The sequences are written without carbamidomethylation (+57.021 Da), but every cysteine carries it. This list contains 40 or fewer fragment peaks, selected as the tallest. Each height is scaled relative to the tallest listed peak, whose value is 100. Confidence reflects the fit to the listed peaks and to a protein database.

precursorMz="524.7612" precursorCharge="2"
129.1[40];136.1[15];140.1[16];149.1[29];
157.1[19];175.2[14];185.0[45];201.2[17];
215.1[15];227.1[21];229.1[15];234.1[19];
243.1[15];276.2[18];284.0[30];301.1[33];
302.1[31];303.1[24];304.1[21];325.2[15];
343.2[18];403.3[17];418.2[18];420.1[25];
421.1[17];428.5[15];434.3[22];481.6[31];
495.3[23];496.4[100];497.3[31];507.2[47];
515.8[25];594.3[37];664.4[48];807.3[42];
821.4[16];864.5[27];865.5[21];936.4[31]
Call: SPSLTEASEK
Assignment confidence: 0.99
PTMs: none; Matched intensity: 26%; Organism: Homo sapiens; Measured neutral mass: 1047.508 Da; Stretches of unproven order: S3-L4, T5-E6, A7-S8, E9-K10
Fragment assignments:
129.1[40] = y1-H2O;136.1[15] = ?;140.1[16] = ?;149.1[29] = ?;
157.1[19] = a2;175.2[14] = ?;185.0[45] = b2;201.2[17] = ?;
215.1[15] = ?;227.1[21] = ?;229.1[15] = ?;234.1[19] = ?;
243.1[15] = ?;276.2[18] = y2;284.0[30] = ?;301.1[33] = ?;
302.1[31] = ?;303.1[24] = ?;304.1[21] = ?;325.2[15] = ?;
343.2[18] = ?;403.3[17] = ?;418.2[18] = ?;420.1[25] = ?;
421.1[17] = ?;428.5[15] = ?;434.3[22] = y4;481.6[31] = y9++;
495.3[23] = ?;496.4[100] = ?;497.3[31] = ?;507.2[47] = ?;
515.8[25] = precursor-H2O++;594.3[37] = ?;664.4[48] = y6;807.3[42] = ?;
821.4[16] = ?;864.5[27] = y8;865.5[21] = ?;936.4[31] = ?

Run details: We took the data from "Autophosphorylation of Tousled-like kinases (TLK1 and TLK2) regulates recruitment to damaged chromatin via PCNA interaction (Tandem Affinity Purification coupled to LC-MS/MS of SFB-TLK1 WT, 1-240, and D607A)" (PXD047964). Source organism: Homo sapiens. Sample details: strain: HEK293T; material: cells; treatment: tandem affinity purification with SFB-TLK1 bait; extract: streptavidin and S-protein affinity purified complexes. Protein digestion was performed with trypsin. Spectra were acquired on Orbitrap Fusion Lumos. Expect fragment mass errors of up to 0.5 m/z.